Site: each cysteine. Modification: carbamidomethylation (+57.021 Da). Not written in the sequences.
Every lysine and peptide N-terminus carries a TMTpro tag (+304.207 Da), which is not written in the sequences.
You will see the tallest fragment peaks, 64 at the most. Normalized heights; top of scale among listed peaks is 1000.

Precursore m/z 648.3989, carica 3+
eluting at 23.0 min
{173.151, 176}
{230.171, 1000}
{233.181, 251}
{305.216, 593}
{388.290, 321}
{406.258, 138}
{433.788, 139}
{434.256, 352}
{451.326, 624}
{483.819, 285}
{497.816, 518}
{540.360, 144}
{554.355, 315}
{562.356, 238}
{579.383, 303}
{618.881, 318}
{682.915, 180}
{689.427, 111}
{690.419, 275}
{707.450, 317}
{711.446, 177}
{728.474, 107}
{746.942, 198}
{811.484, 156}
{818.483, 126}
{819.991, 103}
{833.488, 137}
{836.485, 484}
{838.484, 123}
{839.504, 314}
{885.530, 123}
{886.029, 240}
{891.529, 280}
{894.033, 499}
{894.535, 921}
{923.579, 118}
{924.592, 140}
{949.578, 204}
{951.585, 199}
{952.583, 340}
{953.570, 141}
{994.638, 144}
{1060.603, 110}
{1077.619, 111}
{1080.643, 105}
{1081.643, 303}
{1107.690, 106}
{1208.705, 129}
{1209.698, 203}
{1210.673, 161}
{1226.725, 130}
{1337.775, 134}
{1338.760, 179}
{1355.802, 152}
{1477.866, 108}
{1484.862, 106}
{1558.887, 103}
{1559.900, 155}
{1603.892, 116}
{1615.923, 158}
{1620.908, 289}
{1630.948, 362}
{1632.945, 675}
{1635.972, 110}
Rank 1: EKQIEQQK, 0.99
Formula: C67[13C]21H150N16[15N]6O25 | Calculated monoisotopic mass: 1942.1669 Da | Precursor error: +4.1 ppm | Bond coverage: 7 of 7 | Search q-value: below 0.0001
Peak assignments:
305.216 intact tag
406.258 a(1)
433.788 b(2)^2
434.256 b(1)
451.326 y(1)
497.816 b(3)^2
554.355 b(4)^2
562.356 y(2)-17
579.383 y(2)
618.881 b(5)^2
682.915 b(6)^2
689.427 y(3)-18
690.419 y(3)-17
707.450 y(3)
746.942 b(7)^2
818.483 y(4)-18
836.485 y(4)
949.578 y(5)
994.638 b(3)
1060.603 y(6)-17
1077.619 y(6)
1107.690 b(4)

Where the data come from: The sample derives from Mus musculus. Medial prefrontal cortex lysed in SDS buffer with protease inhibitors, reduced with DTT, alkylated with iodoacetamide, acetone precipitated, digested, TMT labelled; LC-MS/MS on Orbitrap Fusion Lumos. Sample conditions: material: medial prefrontal cortex. Proteins were cut into peptides with trypsin. Acquisition instrument: Orbitrap Fusion Lumos.